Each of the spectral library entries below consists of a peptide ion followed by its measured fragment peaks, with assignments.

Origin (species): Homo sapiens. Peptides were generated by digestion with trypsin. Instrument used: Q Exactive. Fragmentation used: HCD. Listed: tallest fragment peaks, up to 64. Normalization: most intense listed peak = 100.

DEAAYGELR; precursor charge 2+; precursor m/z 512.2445
72.082, int 9
74.061, int 3
84.045, int 9 imm(E-H2O)
86.097, int 52 imm(L/I)
87.056, int 3
88.040, int 9 a1
91.970, int 4
91.973, int 4
101.072, int 3
102.056, int 7 imm(E)
104.054, int 3
110.072, int 4
112.088, int 3 imm(R-NH3)
115.087, int 7 int. AA-CO
120.081, int 21
129.066, int 3
129.103, int 5
133.062, int 3
136.076, int 14 imm(Y)
143.082, int 6 int. AA
147.114, int 3
157.134, int 3
158.093, int 3 y1-NH3
169.134, int 3
173.129, int 3
175.120, int 26 y1
181.061, int 15
187.072, int 3 int. GE
199.072, int 11
217.083, int 66 a2
217.093, int 3
221.130, int 4
237.135, int 3
242.151, int 8
245.078, int 100 b2
246.156, int 4
270.110, int 4
271.177, int 5 y2-NH3
276.135, int 6
284.125, int 3
288.204, int 24 y2
298.105, int 6 b3-H2O
300.120, int 4
316.115, int 48 b3
350.136, int 4 int. YGE
387.152, int 6 b4
417.248, int 3 y3
418.207, int 3
474.269, int 39 y4
487.298, int 4
505.239, int 3
508.302, int 26
592.271, int 6
620.305, int 3 y5-NH3
636.358, int 6
637.333, int 50 y5
644.266, int 4
650.362, int 4
667.392, int 4
708.313, int 3
708.371, int 40 y6
757.350, int 4
779.409, int 47 y7
783.431, int 10
Assignment confidence: almost certain, 99%